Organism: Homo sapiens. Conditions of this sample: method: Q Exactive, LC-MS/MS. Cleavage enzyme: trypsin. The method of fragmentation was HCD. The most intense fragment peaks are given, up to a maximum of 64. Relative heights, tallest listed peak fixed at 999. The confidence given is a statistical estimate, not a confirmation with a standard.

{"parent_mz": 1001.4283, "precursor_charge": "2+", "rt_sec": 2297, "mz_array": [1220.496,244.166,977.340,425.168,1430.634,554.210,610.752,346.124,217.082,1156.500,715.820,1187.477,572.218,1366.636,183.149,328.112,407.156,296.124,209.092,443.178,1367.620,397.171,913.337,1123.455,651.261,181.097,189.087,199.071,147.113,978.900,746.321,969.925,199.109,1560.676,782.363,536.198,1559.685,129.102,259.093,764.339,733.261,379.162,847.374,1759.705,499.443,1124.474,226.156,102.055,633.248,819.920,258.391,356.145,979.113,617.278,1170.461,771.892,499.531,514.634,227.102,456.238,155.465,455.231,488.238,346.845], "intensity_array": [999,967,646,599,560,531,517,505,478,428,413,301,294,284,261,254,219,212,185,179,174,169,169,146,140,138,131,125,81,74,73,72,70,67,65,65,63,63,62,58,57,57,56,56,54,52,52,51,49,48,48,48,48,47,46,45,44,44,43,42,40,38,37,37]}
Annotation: 147.113: y1 +K | 244.166: y2 +P | 488.238: y4 +ED | 617.278: y5 +E | 746.321: y6 +E | 847.374: y7 +T | 1123.455: y9 +M[Oxidation]E | 1220.496: y10 +P | 610.752: y10^2 | 1430.634: y12 +PL | 715.820: y12^2 | 1559.685: y13 +E | 227.102: b2 +EP | 443.178: b4 +SE | 572.218: b5 +E | 782.363: b7 +PL | 129.102: y1-H2O | 226.156: y2-H2O | 1156.500: y10-CH4SO | 1366.636: y12-CH4SO | 209.092: b2-H2O | 296.124: b3-H2O | 425.168: b4-H2O | 554.210: b5-H2O | 651.261: b6-H2O | 764.339: b7-H2O | 102.055: a1 | 199.109: a2 | 189.087: int(SE-CO) | 199.071: int(SE-H2O) | 217.082: int(SE) | 259.093: int(EE) | 328.112: int(SEE-H2O) | 346.124: int(SEE) | 356.145: int(EEP) | 455.231: int(PLPM[Oxidation]) | 1560.676: y13 M+1
Top candidate: EPSEEPLPM[Oxidation]ETEEEDPK (secure)
Monoisotopic mass: 2000.8408 Da; Bonds covered: 11 of 16; Protein match: Transcription elongation regulator 1 (TCERG1, O14776); Location: 479-495; Species: Homo sapiens; Measured neutral mass: 2000.842 Da; Order not fixed by the main ion series: E1-P2, S3-E4, P6-L7, M9-E10, E14-D15